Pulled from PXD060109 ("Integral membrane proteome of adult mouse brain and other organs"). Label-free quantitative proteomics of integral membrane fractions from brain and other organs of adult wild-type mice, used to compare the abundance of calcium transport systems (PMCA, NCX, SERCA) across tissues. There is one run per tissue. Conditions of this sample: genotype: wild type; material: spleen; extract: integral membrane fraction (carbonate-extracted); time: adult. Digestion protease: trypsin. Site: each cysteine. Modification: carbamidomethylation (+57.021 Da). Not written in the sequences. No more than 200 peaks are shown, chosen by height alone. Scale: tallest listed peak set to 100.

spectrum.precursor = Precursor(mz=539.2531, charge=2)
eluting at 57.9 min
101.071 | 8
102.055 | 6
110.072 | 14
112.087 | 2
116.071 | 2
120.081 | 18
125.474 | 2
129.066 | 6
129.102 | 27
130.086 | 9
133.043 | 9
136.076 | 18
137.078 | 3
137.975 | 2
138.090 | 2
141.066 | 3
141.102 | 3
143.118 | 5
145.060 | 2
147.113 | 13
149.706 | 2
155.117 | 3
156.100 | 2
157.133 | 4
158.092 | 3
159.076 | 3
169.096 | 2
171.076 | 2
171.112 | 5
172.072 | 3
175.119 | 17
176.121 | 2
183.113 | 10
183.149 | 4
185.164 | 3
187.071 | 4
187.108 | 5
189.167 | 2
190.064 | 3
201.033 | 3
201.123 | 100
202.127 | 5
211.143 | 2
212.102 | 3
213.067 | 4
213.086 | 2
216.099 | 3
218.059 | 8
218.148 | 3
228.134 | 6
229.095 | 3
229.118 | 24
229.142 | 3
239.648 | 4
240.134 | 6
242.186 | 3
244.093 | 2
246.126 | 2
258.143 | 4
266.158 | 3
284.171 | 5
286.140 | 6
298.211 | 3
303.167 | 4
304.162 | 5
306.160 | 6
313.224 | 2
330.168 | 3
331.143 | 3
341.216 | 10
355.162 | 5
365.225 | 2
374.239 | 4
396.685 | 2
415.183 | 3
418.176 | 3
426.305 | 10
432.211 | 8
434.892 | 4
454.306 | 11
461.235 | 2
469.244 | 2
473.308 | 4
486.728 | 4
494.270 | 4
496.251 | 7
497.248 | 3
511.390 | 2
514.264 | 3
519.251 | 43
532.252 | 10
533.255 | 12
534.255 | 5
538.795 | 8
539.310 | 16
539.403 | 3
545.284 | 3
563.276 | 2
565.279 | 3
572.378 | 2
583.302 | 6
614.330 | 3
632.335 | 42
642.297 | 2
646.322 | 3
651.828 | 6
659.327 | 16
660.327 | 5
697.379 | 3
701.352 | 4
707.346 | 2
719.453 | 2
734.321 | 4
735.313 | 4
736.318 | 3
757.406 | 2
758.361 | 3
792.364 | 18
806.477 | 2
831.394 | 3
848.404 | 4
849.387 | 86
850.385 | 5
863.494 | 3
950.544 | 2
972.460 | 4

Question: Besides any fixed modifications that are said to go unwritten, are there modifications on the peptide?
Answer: No, none.

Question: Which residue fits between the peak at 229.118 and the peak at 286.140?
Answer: Gap of 57.022 observed, consistent with residue mass 57.021 for glycine (G).

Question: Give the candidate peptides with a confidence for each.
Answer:
1. DLGCLSQER (0.99)

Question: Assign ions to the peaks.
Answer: y1 175.119, y2 304.162, y4 519.251, y5 632.335, y6 792.364, y6++ 396.685, y7 849.387, b2 229.118, b3 286.140, y1-NH3 158.092, y5-H2O 614.330, a2 201.123, a3 258.143, internal LG-CO 143.118, internal LG 171.112, internal GC-CO 190.064, internal GC 218.059, internal LGC 331.143, internal GCLS 418.176, immonium Q 101.071, immonium E 102.055, immonium R-NH3 112.087, immonium C(cam) 133.043, y1 M+1 176.121, a2 M+1 202.127, y7 M+1 850.385
Likely also present: GASGSFVVVQK, charge 2, m/z 539.80; its peaks: b2 129.066, y1 147.113, b3 216.099, y3 374.239, y4 473.308, y5 572.378, y7 806.477, y8 863.494